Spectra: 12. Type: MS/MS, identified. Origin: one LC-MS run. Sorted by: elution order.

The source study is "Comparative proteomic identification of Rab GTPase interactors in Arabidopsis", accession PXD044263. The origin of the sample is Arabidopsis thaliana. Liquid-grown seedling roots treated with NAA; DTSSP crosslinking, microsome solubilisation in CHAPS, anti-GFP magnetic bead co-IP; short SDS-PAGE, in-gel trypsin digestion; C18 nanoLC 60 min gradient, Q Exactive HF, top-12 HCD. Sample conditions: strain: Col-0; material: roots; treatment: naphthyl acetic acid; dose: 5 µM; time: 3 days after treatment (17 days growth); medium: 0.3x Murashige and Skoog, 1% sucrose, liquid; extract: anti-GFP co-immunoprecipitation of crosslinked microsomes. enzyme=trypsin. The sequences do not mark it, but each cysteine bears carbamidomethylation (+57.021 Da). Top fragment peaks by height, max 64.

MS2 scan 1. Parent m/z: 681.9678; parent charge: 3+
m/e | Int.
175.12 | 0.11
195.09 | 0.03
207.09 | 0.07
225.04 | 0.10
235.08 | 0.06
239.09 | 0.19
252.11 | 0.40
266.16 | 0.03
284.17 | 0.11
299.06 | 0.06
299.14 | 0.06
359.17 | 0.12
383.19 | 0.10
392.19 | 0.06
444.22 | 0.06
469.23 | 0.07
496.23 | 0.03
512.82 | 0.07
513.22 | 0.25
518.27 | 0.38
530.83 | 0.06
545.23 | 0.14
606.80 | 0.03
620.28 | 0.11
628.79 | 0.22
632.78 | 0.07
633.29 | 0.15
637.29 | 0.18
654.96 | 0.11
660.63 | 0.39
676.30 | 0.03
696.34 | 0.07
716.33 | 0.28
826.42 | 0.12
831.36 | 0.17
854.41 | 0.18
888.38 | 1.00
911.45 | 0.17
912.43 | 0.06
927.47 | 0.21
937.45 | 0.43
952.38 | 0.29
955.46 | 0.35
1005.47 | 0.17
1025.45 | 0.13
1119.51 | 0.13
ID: SRDHTVSATHGDM(+15.99)DQNTR (99%)
Explained peaks: y8-64 888.38; b9-18 937.45; prec-64^3 660.63; y4 518.27; b9 955.46; y8 952.38; y6-64 716.33; y9-64^2 513.22; b8 854.41; y7-64 831.36; y5 633.29; y9^2 545.23; y9-64 1025.45; b3 359.17; a8 826.42; y1 175.12; b7-18^2 383.19; b9-18^2 469.23; b6 696.34; b12^2 632.78; b7^2 392.19; b5^2 299.14; prec-17^3 676.30; b4 496.23

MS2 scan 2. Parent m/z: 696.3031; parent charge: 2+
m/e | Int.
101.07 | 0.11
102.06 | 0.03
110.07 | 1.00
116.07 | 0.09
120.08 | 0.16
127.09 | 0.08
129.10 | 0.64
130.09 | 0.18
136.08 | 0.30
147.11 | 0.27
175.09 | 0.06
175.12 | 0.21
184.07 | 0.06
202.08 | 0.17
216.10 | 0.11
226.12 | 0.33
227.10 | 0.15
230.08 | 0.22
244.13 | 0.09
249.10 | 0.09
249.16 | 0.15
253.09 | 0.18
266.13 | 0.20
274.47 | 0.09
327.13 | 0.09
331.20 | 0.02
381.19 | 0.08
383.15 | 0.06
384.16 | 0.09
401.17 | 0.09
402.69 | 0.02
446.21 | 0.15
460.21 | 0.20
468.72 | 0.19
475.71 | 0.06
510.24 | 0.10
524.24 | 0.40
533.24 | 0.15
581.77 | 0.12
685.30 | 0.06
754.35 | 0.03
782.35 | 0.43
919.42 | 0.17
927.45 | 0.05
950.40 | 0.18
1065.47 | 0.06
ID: NDPPSESFHHQP (90%)
Explained peaks: imm. H 110.07; y9-18^2 524.24; y2-18 226.12; b2 230.08; y8-18 950.40; a2 202.08; imm. F 120.08; y9^2 533.24; y2-17 227.10; y10^2 581.77; imm. Q 101.07; PSES internal 401.17; y2 244.13; b3 327.13; y1 116.07; y3 381.19; y8-18^2 475.71; PSESFH internal 685.30; y9 1065.47; imm. E 102.06

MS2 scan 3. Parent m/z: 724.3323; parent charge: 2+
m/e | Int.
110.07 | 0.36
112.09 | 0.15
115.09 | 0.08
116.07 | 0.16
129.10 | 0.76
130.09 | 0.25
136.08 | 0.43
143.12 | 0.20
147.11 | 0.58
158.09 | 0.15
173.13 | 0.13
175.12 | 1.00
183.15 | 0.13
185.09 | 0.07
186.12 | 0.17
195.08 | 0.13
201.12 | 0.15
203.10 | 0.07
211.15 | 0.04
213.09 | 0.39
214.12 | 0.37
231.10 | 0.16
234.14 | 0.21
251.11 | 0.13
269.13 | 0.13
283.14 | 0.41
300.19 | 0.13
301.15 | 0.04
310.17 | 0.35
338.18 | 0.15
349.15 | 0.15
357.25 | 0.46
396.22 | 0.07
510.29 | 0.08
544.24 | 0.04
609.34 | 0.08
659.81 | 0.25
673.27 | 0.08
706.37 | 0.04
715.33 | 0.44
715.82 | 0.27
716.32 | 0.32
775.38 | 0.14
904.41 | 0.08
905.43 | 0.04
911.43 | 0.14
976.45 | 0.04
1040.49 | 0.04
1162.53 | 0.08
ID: EREEEMQNLNR (98%)
Explained peaks: y1 175.12; prec-18^2 715.33; prec-17^2 isotope 716.32; prec-17^2 715.82; y10^2 659.81; y1-17 158.09; imm. R-17 112.09; y6 775.38; b2-17 269.13; b5 673.27; y9 1162.53; b4 544.24

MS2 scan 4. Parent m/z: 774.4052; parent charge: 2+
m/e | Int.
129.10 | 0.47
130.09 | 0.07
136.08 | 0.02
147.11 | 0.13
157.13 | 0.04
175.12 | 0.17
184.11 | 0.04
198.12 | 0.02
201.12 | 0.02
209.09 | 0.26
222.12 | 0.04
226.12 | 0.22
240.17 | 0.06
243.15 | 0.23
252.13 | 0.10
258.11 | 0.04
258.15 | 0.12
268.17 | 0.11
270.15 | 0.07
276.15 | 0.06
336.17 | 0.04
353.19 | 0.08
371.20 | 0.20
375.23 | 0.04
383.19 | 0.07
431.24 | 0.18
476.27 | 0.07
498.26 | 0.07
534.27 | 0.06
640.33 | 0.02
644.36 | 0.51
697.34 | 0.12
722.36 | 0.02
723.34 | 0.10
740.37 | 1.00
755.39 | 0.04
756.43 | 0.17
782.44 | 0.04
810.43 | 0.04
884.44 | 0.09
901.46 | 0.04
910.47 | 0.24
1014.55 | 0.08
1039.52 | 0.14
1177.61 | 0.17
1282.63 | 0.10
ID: NKQYIQEPATVEK (99%)
Explained peaks: y6 644.36; y1-18 129.10; b2 243.15; b2-17 226.12; b3 371.20; y10 1177.61; y1 147.11; y2-18 258.15; PAT-18 internal 252.13; y8-17 884.44; y9 1014.55; b3-18 353.19; y1-17 130.09; y4 476.27; PATVE internal 498.26; PAT internal 270.15; b4 534.27; y2 276.15; y8 901.46; y7-18 755.39; y3 375.23; imm. Y 136.08

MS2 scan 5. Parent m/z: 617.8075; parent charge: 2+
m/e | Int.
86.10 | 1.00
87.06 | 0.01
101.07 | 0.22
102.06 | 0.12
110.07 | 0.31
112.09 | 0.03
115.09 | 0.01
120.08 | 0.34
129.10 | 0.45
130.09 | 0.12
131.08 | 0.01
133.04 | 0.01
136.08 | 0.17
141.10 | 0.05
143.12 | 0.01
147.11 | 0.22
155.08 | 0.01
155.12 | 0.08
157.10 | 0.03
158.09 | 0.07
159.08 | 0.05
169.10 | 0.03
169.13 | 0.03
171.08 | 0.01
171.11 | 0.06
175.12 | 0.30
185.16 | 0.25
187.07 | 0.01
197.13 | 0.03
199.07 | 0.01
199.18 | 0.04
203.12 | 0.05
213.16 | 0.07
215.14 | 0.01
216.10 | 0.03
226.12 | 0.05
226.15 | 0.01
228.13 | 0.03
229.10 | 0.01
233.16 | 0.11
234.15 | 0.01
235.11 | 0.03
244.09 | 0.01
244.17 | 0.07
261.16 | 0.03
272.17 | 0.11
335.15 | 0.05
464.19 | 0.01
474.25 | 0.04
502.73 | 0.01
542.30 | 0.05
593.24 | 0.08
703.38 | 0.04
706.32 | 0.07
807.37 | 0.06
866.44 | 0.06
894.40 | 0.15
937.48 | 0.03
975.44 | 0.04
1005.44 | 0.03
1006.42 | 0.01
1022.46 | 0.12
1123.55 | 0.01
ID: IVQSTLEECR (99%)
Explained peaks: imm. L/I 86.10; y1 175.12; a2 185.16; imm. Q 101.07; y7 894.40; imm. E 102.06; y8 1022.46; y4 593.24; y1-17 158.09; y5 706.32; b2 213.16; y6 807.37; y2 335.15; TL-18 internal 197.13; VQ internal 228.13; y8-17 1005.44; QS internal 216.10; imm. R-17 112.09; y8-18^2 502.73; y3 464.19; TL internal 215.14; imm. C(cam) 133.04

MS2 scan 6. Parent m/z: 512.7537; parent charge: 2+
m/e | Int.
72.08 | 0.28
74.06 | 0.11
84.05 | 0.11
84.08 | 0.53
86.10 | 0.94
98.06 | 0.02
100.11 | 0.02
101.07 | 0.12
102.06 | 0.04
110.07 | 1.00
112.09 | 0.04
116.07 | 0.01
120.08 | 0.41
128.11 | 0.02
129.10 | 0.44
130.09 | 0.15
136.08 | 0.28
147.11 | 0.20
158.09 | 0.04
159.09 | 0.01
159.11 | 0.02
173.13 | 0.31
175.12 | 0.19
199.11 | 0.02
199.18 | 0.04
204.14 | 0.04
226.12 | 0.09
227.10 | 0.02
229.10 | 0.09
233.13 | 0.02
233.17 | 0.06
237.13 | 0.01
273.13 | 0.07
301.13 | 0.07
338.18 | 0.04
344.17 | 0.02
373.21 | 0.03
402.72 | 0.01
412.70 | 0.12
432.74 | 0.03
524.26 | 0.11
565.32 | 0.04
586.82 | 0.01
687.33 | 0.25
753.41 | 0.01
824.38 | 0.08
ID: TVHYYWR (85%)
Explained peaks: imm. H 110.07; a2 173.13; imm. V 72.08; imm. Y 136.08; y4 687.33; y1 175.12; y5^2 412.70; a1 74.06; y3 524.26; y5 824.38; HY internal 301.13; HY-28 internal 273.13; b3 338.18; y1-17 158.09; imm. R-17 112.09; y4^2 344.17; imm. W 159.09; VH internal 237.13

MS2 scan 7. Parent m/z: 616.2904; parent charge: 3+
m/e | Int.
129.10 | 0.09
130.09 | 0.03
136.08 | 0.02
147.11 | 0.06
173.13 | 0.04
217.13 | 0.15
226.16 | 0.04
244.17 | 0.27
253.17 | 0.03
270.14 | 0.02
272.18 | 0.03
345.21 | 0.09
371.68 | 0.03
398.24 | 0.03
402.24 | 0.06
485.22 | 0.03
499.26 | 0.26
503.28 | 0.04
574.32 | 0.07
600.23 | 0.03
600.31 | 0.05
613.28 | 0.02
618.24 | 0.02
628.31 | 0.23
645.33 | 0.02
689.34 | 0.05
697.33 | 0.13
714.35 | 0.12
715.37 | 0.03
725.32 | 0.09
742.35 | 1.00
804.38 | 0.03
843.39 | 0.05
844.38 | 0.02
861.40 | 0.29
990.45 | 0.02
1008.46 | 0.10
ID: LRGGDENPFGDDASATPK (99%)
Explained peaks: b7 742.35; y9 861.40; y2 244.17; b5 499.26; b6 628.31; a7 714.35; y10 1008.46; b7-17 725.32; y3 345.21; y1-18 129.10; y6 574.32; y1 147.11; y7 689.34; a6 600.31; y9-18 843.39; y5 503.28; y2-18 226.16; b2-17 253.17; y8 804.38; b7^2 371.68; y1-17 130.09; y4-18 398.24; y9-17 844.38; y10-18 990.45; ATP internal 270.14

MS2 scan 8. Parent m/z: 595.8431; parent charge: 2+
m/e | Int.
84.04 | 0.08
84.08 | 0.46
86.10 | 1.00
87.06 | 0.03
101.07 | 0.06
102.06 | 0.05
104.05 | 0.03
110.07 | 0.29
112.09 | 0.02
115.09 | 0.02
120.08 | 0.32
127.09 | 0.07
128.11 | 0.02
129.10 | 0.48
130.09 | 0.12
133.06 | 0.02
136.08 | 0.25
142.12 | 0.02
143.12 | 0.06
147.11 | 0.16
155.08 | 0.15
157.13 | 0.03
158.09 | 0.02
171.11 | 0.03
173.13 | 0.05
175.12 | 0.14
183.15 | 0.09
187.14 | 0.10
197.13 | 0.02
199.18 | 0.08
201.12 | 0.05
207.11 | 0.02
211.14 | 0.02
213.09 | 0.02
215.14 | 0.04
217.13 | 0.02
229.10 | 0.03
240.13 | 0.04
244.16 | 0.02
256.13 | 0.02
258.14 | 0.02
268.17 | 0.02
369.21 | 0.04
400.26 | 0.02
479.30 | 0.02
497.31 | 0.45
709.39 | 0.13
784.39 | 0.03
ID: ITGPLPDPPGVK (99%)
Explained peaks: imm. L/I 86.10; y1-18 129.10; imm. K-17 84.08; y5 497.31; y1 147.11; GP internal 155.08; y7 709.39; y1-17 130.09; a2 187.14; PL-28 internal 183.15; GP-28 internal 127.09; b2 215.14; b4 369.21; y4 400.26; PL internal 211.14; b2-18 197.13; GPL internal 268.17; TGP internal 256.13; a3 244.16; PD internal 213.09

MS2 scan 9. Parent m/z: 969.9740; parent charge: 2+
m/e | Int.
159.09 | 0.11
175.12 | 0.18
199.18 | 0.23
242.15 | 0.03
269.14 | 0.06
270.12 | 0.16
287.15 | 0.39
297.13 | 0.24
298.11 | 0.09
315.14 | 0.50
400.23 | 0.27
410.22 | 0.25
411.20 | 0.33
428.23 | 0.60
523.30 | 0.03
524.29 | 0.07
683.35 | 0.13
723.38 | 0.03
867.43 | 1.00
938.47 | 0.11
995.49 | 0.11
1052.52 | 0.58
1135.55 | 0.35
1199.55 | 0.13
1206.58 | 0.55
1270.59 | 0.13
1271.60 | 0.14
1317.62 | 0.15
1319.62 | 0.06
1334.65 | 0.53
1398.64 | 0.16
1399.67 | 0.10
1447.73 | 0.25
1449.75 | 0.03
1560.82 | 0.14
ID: QWLIQAM(+15.99)GGAPSGPEAGPR (99%)
Explained peaks: y9 867.43; b3 428.23; y12 1052.52; y14-64 1206.58; y15-64 1334.65; b2 315.14; a2 287.15; y13-64 1135.55; b3-17 411.20; y4 400.23; b3-18 410.22; y16-64 1447.73; b2-18 297.13; y1 175.12; y15 1398.64; y17-64 1560.82; y14 isotope 1271.60; y7 683.35; y14 1270.59; y13 1199.55; imm. W 159.09; y11 995.49; y10 938.47; b2-17 298.11; b4-17 524.29; b4-18 523.30; IQ internal 242.15; b6-17 723.38

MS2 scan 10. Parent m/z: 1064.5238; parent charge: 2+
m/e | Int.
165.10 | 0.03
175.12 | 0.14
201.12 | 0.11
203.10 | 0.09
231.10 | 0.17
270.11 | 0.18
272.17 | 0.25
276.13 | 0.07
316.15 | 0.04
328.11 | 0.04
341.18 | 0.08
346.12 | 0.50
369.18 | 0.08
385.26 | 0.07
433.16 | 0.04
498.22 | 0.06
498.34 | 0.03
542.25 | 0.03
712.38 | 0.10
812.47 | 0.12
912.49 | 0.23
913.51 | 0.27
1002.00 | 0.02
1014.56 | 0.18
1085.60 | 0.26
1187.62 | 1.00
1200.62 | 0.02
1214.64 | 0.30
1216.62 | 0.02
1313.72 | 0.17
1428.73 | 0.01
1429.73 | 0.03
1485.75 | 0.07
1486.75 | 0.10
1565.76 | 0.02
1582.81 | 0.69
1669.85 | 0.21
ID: TEDISPGDVEATTGQEIIPR (99%)
Explained peaks: y15 1582.81; b3 346.12; y11 1214.64; y8 913.51; y10 1085.60; y2 272.17; y16 1669.85; PGD internal 270.11; y9 1014.56; y12 1313.72; b2 231.10; y1 175.12; y7 812.47; IS internal 201.12; y14 isotope 1486.75; a2 203.10; PGDV internal 369.18; y14 1485.75; y3 385.26; PGDVE internal 498.22; b3-18 328.11; DIS internal 316.15; y4 498.34; y13 1428.73

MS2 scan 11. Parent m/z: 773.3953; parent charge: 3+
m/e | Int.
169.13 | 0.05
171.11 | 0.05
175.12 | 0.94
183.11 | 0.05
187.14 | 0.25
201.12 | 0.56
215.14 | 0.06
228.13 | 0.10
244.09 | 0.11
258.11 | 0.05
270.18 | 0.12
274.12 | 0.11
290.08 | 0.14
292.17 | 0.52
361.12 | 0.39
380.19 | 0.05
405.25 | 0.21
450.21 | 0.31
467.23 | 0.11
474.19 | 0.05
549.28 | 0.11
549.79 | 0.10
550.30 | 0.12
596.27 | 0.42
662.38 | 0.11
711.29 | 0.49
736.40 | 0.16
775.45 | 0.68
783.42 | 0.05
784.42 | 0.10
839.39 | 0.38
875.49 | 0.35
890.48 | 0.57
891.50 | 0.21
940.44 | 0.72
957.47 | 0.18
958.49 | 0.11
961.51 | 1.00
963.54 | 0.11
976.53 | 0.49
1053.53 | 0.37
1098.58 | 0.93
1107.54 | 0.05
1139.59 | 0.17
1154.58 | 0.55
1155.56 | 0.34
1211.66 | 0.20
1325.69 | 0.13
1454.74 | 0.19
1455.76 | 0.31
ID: YKICEAVENLHADLLVMGSR (99%)
Explained peaks: y9 961.51; y1 175.12; y10 1098.58; y7 775.45; y8 890.48; b2 292.17; CEA internal 361.12; y4 450.21; b3 405.25; y11 1211.66; y13 1454.74; y17^2 957.47; CE internal 290.08; y12 1325.69; y10^2 isotope 550.30; y5 549.28; EN internal 244.09; y6 662.38; IC internal 274.12; NL internal 228.13; y10^2 549.79; AV internal 171.11

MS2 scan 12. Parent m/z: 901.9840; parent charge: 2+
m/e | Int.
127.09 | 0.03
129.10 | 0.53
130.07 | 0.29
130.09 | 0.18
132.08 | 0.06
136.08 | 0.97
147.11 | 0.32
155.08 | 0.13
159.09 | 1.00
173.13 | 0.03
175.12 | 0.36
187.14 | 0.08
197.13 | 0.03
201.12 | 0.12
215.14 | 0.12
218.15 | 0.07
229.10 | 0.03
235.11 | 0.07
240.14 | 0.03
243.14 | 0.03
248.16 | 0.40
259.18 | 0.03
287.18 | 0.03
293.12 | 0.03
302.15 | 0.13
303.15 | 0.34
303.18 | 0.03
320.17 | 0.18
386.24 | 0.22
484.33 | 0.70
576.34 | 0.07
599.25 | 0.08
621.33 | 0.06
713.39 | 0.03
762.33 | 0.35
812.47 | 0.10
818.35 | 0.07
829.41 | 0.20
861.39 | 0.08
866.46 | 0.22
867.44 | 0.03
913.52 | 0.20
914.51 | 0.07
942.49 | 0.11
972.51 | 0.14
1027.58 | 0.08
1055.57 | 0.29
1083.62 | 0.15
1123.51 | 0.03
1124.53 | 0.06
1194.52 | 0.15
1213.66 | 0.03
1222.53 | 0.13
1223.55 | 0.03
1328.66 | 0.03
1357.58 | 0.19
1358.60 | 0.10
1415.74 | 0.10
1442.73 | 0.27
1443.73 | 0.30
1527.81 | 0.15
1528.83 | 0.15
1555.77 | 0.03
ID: YRPPWELLWSNITK (99%)
Explained peaks: imm. W 159.09; imm. Y 136.08; y1-18 129.10; y2 248.16; b2-17 303.15; y1 147.11; b11 isotope 1443.73; b8 1055.57; b11 1442.73; b6 829.41; b2 320.17; y1-17 130.09; IT internal 215.14; b7 942.49; IT-28 internal 187.14; a8 1027.58; b9^2 621.33; EL internal 243.14; IT-18 internal 197.13